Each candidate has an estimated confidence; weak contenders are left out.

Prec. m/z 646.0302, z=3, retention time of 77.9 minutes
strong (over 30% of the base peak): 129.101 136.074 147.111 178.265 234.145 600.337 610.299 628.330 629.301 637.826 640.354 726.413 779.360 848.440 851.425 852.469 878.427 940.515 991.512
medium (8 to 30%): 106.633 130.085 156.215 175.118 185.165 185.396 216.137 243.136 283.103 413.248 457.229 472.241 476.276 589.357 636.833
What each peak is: 130.09 y1-17, 147.11 y1, 216.14 y2-18, 234.15 y2, 413.25 y7^2+, 472.24 b4, 476.28 y4, 589.36 y5, 600.34 b5, 640.35 p-17^3+, 726.41 y6, 940.52 y8
What it could be:
1) KLDDKPSLVDVHLLESK [secure]
Chemical formula: C86H146N22O28
Calculated monoisotopic mass: 1935.0677 Da
Cleavages seen: 9 of 16
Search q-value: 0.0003
Observed mass: 1935.069 Da
Residues the ladder does not order: K1-D4, P6-V9, L14-E15

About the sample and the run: The sample: organism: Saccharomyces cerevisiae. The peptides come from proteins digested with trypsin. Fragmentation was carried out by HCD.